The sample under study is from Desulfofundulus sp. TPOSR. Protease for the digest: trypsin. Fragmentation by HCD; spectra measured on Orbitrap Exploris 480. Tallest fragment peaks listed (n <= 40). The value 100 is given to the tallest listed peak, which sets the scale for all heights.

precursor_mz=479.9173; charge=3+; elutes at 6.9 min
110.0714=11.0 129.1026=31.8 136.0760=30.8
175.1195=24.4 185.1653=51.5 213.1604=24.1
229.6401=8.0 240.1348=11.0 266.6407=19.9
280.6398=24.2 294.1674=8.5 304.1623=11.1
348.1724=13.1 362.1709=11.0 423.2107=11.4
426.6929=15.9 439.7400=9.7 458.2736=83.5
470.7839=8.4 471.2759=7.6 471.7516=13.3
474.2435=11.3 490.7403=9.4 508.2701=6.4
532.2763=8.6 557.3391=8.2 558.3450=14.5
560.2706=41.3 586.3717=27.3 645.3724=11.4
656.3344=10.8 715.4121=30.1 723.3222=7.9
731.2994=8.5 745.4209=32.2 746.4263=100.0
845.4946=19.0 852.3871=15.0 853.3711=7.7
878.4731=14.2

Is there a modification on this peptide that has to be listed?
No modifications to list.

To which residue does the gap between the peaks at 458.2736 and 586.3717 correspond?
The step is 128.0981; lysine (K) has residue mass 128.0950 and matches it.

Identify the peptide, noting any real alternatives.
RHEHYEKPSVR
Chance of being right: 0.99

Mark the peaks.
110.0714 (immonium H), 136.0760 (immonium Y), 175.1195 (y_1), 229.6401 (y_4++), 280.6398 (b_4++), 294.1674 (b_2), 362.1709 (b_5++), 423.2107 (b_3), 426.6929 (b_6++), 439.7400 (y_7++), 458.2736 (y_4), 474.2435 (prec-NH3+++), 490.7403 (b_7++), 508.2701 (y_8++), 532.2763 (a_4), 560.2706 (b_4), 586.3717 (y_5), 715.4121 (y_6), 878.4731 (y_7)

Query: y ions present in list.
y1, y4, y5, y6, y7 and y8.

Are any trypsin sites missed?
1 in total, after R1.

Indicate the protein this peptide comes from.
Small ribosomal subunit protein bS21 (rpsU, A0A6N7IPY9, Desulfofundulus thermobenzoicus), residues 34 to 44 (other genes whose proteins hold it: 1).